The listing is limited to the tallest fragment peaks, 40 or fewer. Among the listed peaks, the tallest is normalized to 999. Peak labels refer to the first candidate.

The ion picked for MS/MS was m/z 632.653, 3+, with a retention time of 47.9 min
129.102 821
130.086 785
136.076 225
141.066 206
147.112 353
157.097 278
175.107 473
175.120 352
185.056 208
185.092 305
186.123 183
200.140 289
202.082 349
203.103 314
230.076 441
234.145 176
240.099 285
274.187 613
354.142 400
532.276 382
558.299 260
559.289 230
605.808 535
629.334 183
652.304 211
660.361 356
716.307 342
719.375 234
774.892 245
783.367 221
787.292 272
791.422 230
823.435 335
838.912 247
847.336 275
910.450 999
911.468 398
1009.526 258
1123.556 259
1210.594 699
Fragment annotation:
175.12: y1
274.19: y2
532.28: y4
660.36: y5
823.44: y6
910.45: y7
1009.53: y8
1123.56: y9
1210.59: y10
605.81: y10²⁺
719.38: y12²⁺
203.10: b2
774.89: y13-NH3²⁺
838.91: y14-NH3²⁺
185.09: b2-H2O
175.11: a2
202.08: int SN
136.08: imm. Y
Best candidate: TTQQNISNVSYKEEVR, 99%
Calculated mass: 1894.9385 Da
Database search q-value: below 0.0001
Order not fixed by the main ion series: N5-I6

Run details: Organism(s): Rattus norvegicus. Protease: trypsin. For these measurements the instrument was Q Exactive.